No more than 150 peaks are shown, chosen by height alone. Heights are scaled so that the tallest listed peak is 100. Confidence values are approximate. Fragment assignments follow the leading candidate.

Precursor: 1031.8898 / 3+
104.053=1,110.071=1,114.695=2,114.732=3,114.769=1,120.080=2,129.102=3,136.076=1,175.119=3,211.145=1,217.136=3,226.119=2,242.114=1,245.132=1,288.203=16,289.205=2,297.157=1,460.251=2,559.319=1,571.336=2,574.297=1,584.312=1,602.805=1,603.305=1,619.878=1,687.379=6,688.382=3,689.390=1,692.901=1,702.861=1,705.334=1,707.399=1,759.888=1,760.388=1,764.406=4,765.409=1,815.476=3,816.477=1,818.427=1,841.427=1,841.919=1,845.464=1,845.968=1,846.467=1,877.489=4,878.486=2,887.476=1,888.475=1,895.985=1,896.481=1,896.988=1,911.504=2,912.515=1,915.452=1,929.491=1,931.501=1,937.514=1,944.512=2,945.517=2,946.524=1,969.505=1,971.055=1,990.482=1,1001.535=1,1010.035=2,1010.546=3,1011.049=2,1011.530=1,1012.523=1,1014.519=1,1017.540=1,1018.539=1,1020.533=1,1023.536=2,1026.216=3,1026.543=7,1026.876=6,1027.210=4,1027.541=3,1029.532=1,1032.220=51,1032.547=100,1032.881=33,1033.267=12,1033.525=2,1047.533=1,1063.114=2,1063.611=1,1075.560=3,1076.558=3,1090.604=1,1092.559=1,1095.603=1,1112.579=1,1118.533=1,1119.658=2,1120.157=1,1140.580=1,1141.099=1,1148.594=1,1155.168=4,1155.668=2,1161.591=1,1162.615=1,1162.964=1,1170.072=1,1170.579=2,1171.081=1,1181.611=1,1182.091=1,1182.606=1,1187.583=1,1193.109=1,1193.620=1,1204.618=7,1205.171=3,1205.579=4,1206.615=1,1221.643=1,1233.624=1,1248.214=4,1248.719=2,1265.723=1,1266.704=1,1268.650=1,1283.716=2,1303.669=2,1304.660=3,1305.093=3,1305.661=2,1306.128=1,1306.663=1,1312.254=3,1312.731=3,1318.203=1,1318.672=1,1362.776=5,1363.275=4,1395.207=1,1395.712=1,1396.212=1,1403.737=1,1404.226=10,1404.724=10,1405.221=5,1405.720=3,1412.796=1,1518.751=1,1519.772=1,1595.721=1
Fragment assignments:
| m/z | ion |
|---|---|
| 175.119 | y1 +R |
| 288.203 | y2 +I |
| 460.251 | y4 +GD |
| 559.319 | y5 +V |
| 687.379 | y7 +GA |
| 815.476 | y8 +K |
| 944.512 | y9 +E |
| 1075.560 | y10 +M |
| 1204.618 | y11 +E |
| 602.805 | y11++ |
| 1303.669 | y12 +V |
| 702.861 | y13++ +T |
| 1518.751 | y14 +N |
| 759.888 | y14++ |
| 841.427 | y15++ +Y |
| 931.501 | y25+++ |
| 245.132 | b2 +MI |
| 571.336 | b5 +GLR |
| 911.504 | b8 +PKD |
| 1265.723 | b12 |
| 1412.796 | b13 +F |
| 845.464 | b15++ +YN |
| 895.985 | b16++ +T |
| 945.517 | b17++ +V |
| 1010.035 | b18++ +E |
| 1403.737 | b26++ |
| 1187.583 | y11-NH3 |
| 1140.580 | y21-H2O++ |
| 887.476 | b16-NH3++ |
| 1001.535 | b18-NH3++ |
| 1395.207 | b26-NH3++ |
| 217.136 | a2 |
| 1026.216 | precursor-NH3+++ |
| 104.053 | M immonium |
| 120.080 | F immonium |
| 136.076 | Y immonium |
| 289.205 | y2 iso1 |
| 603.305 | y11++ iso1 |
| 688.382 | y7 iso1 |
| 689.390 | y7 iso2 |
| 760.388 | y14++ iso1 |
| 816.477 | y8 iso1 |
| 845.968 | b15++ iso1 |
| 846.467 | b15++ iso2 |
| 896.481 | b16++ iso1 |
| 896.988 | b16++ iso2 |
| 912.515 | b8 iso1 |
| 1010.546 | b18++ iso1 |
| 1011.049 | b18++ iso2 |
| 1026.543 | precursor-NH3+++ iso1 |
| 1026.876 | precursor-NH3+++ iso2 |
| 1027.210 | precursor-NH3+++ iso3 |
| 1076.558 | y10 iso1 |
| 1395.712 | b26-NH3++ iso1 |
| 1396.212 | b26-NH3++ iso2 |
Best hit: MIGLRPKDIAGLFYNTVEMEKGAVGDIR - very likely
Mods: none
Chemical formula: C137H225N37O40S2
Monoisotopic mass: 3092.6151 Da
Precursor error: +10.5 ppm
Bonds covered: 18 of 27
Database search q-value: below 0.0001
From protein: RNA helicase (Amuc_0452, B2UNH8)
Residues: 477-504
Organism: Akkermansia muciniphila

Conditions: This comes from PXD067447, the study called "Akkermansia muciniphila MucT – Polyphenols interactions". Sampled organism(s): Akkermansia muciniphila ATCC BAA-835. Experimental condition: strain: MucT (ATCC BAA-835); material: cells; medium: basal medium; treatment: vehicle control; time: 21 h. Cleaved with trypsin. The fragmentation method was HCD, and the measurements were made on Orbitrap Exploris 480.